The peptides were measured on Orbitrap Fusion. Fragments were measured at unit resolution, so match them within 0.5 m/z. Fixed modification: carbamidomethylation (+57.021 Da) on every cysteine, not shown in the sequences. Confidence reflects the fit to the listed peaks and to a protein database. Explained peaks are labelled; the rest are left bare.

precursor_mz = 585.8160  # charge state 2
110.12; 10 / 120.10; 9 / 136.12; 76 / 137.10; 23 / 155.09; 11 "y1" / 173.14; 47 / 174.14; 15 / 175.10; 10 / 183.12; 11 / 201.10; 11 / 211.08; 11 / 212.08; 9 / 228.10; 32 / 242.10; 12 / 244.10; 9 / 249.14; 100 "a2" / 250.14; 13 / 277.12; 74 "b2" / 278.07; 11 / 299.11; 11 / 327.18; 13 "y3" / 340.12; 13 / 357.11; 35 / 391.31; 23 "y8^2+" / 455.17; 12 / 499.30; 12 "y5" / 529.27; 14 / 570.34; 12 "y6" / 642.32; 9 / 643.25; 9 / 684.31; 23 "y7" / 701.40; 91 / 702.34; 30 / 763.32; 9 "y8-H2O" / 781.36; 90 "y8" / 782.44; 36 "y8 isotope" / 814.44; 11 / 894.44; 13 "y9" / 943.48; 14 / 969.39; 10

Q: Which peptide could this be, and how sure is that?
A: {"YLIPNAGDATK[Label:13C(6)15N(2)]": "near certain, 99%"}

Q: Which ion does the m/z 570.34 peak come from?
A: The peak at m/z 570.34 is y6: the last 6 residues (AGDATK), charge 1+.

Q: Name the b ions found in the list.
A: b2.

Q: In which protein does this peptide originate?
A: TBC1 domain family member 23 (TBC1D23, Q9NUY8), residues 674 to 684.